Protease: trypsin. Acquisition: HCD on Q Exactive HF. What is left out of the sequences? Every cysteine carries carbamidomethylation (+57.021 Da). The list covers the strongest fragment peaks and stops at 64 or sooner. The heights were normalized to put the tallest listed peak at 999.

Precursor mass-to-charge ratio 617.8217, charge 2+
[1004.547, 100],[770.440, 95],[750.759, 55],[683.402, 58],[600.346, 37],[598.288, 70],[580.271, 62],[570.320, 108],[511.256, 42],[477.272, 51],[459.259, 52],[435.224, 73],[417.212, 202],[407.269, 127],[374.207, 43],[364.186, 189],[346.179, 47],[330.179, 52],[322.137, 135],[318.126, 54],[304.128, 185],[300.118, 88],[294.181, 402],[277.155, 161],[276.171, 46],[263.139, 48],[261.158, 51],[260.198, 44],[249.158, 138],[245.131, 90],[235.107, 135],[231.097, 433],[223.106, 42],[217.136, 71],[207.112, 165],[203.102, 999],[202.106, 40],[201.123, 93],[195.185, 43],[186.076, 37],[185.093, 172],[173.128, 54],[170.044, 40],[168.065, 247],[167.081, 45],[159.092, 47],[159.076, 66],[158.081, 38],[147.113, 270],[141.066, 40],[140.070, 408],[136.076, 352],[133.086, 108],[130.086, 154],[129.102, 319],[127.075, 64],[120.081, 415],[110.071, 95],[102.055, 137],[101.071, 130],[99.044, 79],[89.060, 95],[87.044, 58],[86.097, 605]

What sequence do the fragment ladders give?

The precursor, m/z 617.8217 with charge state 2+, has neutral mass 1233.629 Da.

y-ion ladder, read starting at the C-terminus, from H2O plus a proton (19.018):
y1 147.113: +128.095 = K
y2 294.181: +147.068 = F
y3 407.269: +113.088 = L/I
y4 570.320: +163.051 = Y
y5 683.402: +113.082 = L/I
y6 770.440: +87.038 = S
y8 1004.547: +234.107 = tentatively A + Y, or F + S, or H + P, order unknown
What is left from the last y ion to MH+: 230.09 = tentatively E + T, or M + V, order unknown

b series from the N-terminal end, starting value H+ (1.007):
b2 231.097: +230.090 = tentatively E + T, or M + V, order unknown
b3 318.126: +87.029 = S

Joining the ladders at b 318.126 and y 770.440: 147.08 = F

Reading, N- to C-terminus: [230.090]SFSLYLFK (unresolved stretches are given as masses). Mass does not tell L from I, so L stands for either.

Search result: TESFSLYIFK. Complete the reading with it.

- TE: calculated 230.090, observed 230.090
Calculated mass 1233.628 Da; observed 1233.629 Da.

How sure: 0.99
Fragment ions: 203.102 a2; 86.097 L/I immonium; 231.097 b2; 120.081 F immonium; 294.181 y2; 136.076 Y immonium; 129.102 y1-H2O; 147.113 y1; 364.186 int. SLY; 304.128 int. SFS-H2O; 207.112 int. SF-CO; 277.155 y2-NH3; 130.086 y1-NH3; 102.055 E immonium; 235.107 int. SF; 322.137 int. SFS; 407.269 y3; 570.320 y4; 1004.547 y8; 770.440 y6; 201.123 int. SL; 300.118 b3-H2O; 435.224 int. SFSL; 683.402 y5; 173.128 int. SL-CO; 318.126 b3; 459.259 y7(2+); 477.272 int. SLYI; 261.158 int. IF; 276.171 y2-H2O; 511.256 int. FSLY